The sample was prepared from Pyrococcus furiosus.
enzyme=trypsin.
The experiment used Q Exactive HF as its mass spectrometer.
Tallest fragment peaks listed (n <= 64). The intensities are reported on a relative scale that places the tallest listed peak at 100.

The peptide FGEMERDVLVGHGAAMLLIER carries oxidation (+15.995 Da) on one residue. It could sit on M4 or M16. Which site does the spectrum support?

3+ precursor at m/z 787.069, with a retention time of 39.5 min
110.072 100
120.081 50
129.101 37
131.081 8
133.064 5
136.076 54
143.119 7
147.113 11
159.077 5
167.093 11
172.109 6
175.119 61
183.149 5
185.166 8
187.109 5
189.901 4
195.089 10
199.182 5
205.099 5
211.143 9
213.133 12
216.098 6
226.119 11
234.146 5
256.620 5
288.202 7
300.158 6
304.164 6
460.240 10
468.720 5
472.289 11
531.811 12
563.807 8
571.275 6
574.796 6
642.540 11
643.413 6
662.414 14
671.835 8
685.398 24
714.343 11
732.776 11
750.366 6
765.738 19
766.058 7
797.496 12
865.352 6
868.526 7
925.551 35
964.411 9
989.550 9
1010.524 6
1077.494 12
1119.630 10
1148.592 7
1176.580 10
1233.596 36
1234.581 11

Result: site M16, FGEMERDVLVGHGAAM(+15.99)LLIER. The assignment to M16 agrees with b13++ at 714.343, b9 at 1077.494 and b11 at 1233.596, while the assignment to M4 does not.

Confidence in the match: near certain
Fragment annotation: 110.072 is immonium H; 120.081 is immonium F; 167.093 is GH-CO internal; 175.119 is y1; 195.089 is GH internal; 205.099 is b2; 304.164 is y2; 531.811 is y10-CH4SO++; 563.807 is y10++; 643.413 is y5; 714.343 is b13++; 765.738 is p-CH4SO+++; 797.496 is y7-CH4SO; 865.352 is b7; 868.526 is y8-CH4SO; 925.551 is y9-CH4SO; 964.411 is b8; 989.550 is y9; 1077.494 is b9; 1119.630 is y11-CH4SO; 1176.580 is b10; 1233.596 is b11